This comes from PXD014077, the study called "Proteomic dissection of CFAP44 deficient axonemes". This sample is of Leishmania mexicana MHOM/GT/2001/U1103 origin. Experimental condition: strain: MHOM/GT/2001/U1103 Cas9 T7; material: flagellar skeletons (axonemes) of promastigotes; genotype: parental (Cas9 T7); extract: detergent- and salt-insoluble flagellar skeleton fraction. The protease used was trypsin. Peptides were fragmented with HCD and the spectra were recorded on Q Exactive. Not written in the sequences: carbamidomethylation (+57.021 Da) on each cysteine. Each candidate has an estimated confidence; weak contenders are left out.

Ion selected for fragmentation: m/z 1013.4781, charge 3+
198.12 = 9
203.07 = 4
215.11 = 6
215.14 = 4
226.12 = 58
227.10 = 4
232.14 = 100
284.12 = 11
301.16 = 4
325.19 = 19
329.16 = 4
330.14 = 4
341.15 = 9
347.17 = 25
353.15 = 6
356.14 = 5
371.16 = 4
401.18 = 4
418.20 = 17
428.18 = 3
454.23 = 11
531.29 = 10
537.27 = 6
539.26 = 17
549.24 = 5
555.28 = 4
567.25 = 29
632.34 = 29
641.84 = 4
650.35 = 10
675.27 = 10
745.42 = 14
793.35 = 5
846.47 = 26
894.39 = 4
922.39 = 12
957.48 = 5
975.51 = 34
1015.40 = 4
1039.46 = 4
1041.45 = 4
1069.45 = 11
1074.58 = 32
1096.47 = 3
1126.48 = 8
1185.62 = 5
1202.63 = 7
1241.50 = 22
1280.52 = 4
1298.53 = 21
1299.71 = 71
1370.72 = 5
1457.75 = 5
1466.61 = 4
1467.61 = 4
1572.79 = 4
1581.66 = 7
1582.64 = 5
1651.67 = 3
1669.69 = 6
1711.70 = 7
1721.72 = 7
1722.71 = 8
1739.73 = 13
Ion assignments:
mz,ion
232.14,y(2)
347.17,y(3)
418.20,y(4)
531.29,y(5)
632.34,y(6)
745.42,y(7)
846.47,y(8)
975.51,y(9)
1074.58,y(10)
1202.63,y(11)
650.35,y(12)++
1370.72,y(13)
1457.75,y(14)
1572.79,y(15)
203.07,b(2)
567.25,b(6)
793.35,b(8)
922.39,b(9)
1069.45,b(10)
1126.48,b(11)
1241.50,b(12)
1298.53,b(13)
1466.61,b(15)
1581.66,b(16)
1739.73,b(18)
215.11,y(2)-NH3
329.16,y(3)-H2O
330.14,y(3)-NH3
401.18,y(4)-NH3
1185.62,y(11)-NH3
641.84,y(12)-NH3++
549.24,b(6)-H2O
1280.52,b(13)-H2O
1721.72,b(18)-H2O
539.26,a(6)
894.39,a(9)
198.12,int. PQ-CO
215.14,int. TI
226.12,int. PQ
227.10,int. PE
284.12,int. PAD
325.19,int. PQV
341.15,int. DGPA
356.14,int. PEE
371.16,int. PADS
454.23,int. PQVE
555.28,int. PQVET
675.27,int. PEEFGD
1467.61,b(15) isotope
1722.71,b(18)-H2O isotope
Call: SDLGGHPEEFGDGPADSAPQVETITLAN[Deamidated]GR 99%
Monoisotopic mass: 3037.3901 Da | Error: +7.4 ppm | Share of listed intensity explained: 84% | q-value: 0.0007 | Source protein: non-specific serine/threonine protein kinase (LMXM_08_29_2570, E9ALG7) | Position in protein: 403-432 | Taxon: Leishmania mexicana | Precursor neutral mass: 3037.412 Da